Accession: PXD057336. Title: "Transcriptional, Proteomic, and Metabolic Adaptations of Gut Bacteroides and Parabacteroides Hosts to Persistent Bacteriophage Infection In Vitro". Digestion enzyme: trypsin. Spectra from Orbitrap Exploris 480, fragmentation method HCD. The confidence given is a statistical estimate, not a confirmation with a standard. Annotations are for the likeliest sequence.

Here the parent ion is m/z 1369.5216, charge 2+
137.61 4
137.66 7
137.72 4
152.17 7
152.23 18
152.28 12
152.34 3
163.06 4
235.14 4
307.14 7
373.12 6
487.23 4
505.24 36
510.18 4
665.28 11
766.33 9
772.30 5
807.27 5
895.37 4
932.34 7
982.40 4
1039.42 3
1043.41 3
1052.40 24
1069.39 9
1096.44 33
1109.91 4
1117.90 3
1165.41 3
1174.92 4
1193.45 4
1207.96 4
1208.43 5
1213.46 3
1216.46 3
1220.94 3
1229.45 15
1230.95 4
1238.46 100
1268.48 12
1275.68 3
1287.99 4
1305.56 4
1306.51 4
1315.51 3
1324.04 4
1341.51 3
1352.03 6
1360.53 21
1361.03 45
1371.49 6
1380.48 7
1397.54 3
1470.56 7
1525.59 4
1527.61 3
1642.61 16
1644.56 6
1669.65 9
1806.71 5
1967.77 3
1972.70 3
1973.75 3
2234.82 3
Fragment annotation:
m/z 235.14: a(2)
m/z 307.14: y(2)
m/z 373.12: internal PC(+57.02)D
m/z 487.23: y(4)-H2O
m/z 505.24: y(4)
m/z 510.18: internal PC(+57.02)DH
m/z 665.28: y(5)
m/z 766.33: y(6)
m/z 772.30: b(6)
m/z 807.27: internal PC(+57.02)DHC(+57.02)H
m/z 895.37: y(7)
m/z 932.34: b(7)
m/z 982.40: y(8)
m/z 1039.42: y(9)
m/z 1043.41: y(20)-H2O 2+
m/z 1052.40: y(20) 2+
m/z 1069.39: b(8)
m/z 1096.44: y(10)
m/z 1109.91: y(21) 2+
m/z 1193.45: y(11)-H2O
m/z 1213.46: b(10)
m/z 1216.46: b(23) 2+
m/z 1229.45: y(23)-H2O 2+
m/z 1238.46: y(23) 2+
m/z 1268.48: y(12)
m/z 1287.99: y(24) 2+
m/z 1341.51: b(12)
m/z 1360.53: parent-H2O 2+
m/z 1361.03: parent-NH3 2+
m/z 1397.54: y(13)
m/z 1470.56: b(13)
m/z 1525.59: y(15)
m/z 1642.61: b(15)
m/z 1669.65: y(17)
m/z 1806.71: y(18)
m/z 1972.70: b(19)
Proposed sequence: YVPC(+57.02)DHC(+57.02)HGSGAEGDGGSETC(+57.02)PTC(+57.02)K
Posterior probability: 0.99
Competing matches: none
PTMs: carbamidomethylation on C4, carbamidomethylation on C7, carbamidomethylation on C21 and carbamidomethylation on C24 | Molecular formula: C107H160N34O43S4 | Precursor mass error: +0.9 ppm | Explained intensity: 76% | Cleavages seen: 18 of 24 | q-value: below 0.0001 | Protein: Chaperone protein DnaJ (dnaJ, A0A412XUR8) | Species: Bacteroides intestinalis | Observed mass: 2737.029 Da | Residues whose order the peaks leave open: P3-C4, G9-S10, G11-A12, G14-D15, P22-T23, C24-K25